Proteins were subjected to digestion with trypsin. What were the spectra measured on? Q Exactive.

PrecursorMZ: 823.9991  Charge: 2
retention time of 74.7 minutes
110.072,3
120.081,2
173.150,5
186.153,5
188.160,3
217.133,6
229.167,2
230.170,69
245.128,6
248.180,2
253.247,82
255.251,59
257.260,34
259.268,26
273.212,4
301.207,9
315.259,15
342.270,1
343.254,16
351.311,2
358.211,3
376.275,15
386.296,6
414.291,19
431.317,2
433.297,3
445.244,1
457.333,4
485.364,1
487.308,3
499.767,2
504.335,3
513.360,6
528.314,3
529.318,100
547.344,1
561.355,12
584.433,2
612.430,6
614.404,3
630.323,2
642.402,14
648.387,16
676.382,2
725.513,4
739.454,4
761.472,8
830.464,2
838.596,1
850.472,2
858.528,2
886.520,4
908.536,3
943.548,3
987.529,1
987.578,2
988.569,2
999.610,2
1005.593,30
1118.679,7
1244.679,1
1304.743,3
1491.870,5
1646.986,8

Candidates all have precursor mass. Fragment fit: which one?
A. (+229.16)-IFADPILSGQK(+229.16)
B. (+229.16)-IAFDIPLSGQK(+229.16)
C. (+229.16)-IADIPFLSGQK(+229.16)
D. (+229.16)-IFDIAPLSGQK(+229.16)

Chosen: C ((+229.16)-IADIPFLSGQK(+229.16)). How many b and y ions match? 10 for A, 12 for B, 16 for C and 10 for D.

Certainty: secure
Explained peaks:
120.081,imm(F)
217.133,int PF-CO
230.170,cleaved tag
245.128,int PF
315.259,a(1)
343.254,b(1)
358.211,int IPF
376.275,y(1)
386.296,a(2)
414.291,b(2)
445.244,int PFLS
487.308,y(2)-NH3
504.335,y(2)
529.318,b(3)
561.355,y(3)
614.404,a(4)
630.323,int PFLSGQ
642.402,b(4)
648.387,y(4)
739.454,b(5)
761.472,y(5)
858.528,a(6)
886.520,b(6)
908.536,y(6)
987.578,y(7)-H2O
988.569,y(7)-NH3
999.610,b(7)
1005.593,y(7)
1118.679,y(8)
1304.743,y(10)
1646.986,parent